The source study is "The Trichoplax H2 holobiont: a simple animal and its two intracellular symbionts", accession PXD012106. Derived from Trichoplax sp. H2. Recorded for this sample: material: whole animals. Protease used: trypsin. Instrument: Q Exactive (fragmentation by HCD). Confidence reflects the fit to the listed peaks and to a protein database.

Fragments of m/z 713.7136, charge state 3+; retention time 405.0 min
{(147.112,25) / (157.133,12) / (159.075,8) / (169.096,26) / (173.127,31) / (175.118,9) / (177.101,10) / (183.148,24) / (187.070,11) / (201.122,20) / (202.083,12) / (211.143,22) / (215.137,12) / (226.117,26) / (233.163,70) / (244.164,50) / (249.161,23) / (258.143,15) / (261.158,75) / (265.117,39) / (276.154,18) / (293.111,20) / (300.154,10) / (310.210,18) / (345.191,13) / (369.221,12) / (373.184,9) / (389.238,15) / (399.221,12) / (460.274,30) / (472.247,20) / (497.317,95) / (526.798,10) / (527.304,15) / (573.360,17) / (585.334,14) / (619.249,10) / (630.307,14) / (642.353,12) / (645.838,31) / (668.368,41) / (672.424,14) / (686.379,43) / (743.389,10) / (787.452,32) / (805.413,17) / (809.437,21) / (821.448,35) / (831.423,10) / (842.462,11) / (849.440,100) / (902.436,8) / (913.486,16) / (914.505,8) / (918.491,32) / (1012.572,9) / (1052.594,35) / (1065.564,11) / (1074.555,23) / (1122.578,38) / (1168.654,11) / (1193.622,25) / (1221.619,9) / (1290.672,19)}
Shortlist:
1. VRTDITYPAGFMDVIAIEK (99%)
Mods: none
Chemical formula: C97H155N23O29S
Precursor mass error: +5.0 ppm
Share of listed intensity explained: 44%
Source protein: 40S ribosomal protein S4 (TRIADDRAFT_37748, B3RYD1)
Location: 76-94
Precursor neutral mass: 2138.119 Da
Order not fixed by the main ion series: V1-D4
Annotation: {"y1": 147.11, "int PAG": 226.12, "y2-H2O": 258.14, "y2": 276.15, "int RTD": 373.18, "y3": 389.24, "int DVIA": 399.22, "y4": 460.27, "b4": 472.25, "y5": 573.36, "b5": 585.33, "int PAGFMD": 619.25, "y12(2+)": 645.84, "b6-H2O": 668.37, "y6": 672.42, "b6": 686.38, "y7": 787.45, "a7": 821.45, "b7": 849.44, "y8": 918.49, "y9": 1065.56, "b10": 1074.56, "y10": 1122.58, "y11": 1193.62, "b11": 1221.62, "y12": 1290.67}